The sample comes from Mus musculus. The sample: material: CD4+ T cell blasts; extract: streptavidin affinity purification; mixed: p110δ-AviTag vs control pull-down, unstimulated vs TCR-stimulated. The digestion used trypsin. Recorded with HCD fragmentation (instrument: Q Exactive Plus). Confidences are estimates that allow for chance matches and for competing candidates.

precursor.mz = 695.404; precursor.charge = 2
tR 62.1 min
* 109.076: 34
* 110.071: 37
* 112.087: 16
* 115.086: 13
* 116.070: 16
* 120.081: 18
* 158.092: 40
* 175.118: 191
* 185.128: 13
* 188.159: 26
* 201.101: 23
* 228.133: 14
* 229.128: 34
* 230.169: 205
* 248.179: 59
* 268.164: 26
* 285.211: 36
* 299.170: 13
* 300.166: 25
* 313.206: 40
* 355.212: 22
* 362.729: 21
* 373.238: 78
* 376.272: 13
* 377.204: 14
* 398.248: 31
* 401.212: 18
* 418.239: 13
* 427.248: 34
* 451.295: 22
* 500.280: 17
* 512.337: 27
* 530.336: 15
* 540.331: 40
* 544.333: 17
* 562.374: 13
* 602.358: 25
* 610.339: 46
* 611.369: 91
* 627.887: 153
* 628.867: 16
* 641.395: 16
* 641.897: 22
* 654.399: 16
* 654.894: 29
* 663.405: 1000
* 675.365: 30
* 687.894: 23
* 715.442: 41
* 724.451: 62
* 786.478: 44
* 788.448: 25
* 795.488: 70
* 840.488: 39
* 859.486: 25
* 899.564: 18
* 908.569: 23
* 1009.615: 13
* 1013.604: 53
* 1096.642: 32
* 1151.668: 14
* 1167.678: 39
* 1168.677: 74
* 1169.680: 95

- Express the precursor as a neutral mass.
  The calculation (m/z − 1.00728) × 2 returns 1388.793 Da.

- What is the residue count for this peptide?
  A total of 11 residues.

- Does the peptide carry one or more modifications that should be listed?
  Modified: yes (a TMT 6/10/11-plex tag on the N-terminus and oxidation on M1).

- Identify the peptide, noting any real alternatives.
  1. (tmt)-M(ox)NLAIALTAAR (prob. 0.99)

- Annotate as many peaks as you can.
  y1 (175.118), y4 (418.239), y6 (602.358), y7 (715.442), y8 (786.478), y9 (899.564), y10 (1013.604), b1 (377.204), b4 (675.365), b5 (788.448), b6 (859.486), y1-NH3 (158.092), y2-NH3 (229.128), y3-NH3 (300.166), y4-NH3 (401.212), b2-CH4SO (427.248), b3-CH4SO (540.331), b4-CH4SO (611.369), b5-CH4SO (724.451), b6-CH4SO (795.488), b7-CH4SO (908.569), b8-CH4SO (1009.615), precursor-CH4SO 2+ (663.405), immonium R-NH3 (112.087), whole tag (230.169)

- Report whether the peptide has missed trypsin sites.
  Missed sites: 0.

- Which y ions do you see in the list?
  y1, y4, y6, y7, y8, y9 and y10.

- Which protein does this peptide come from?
  Glycerol-3-phosphate dehydrogenase, mitochondrial (Gpd2, Q64521), residues 228 to 238.

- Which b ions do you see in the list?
  b1, b4, b5 and b6.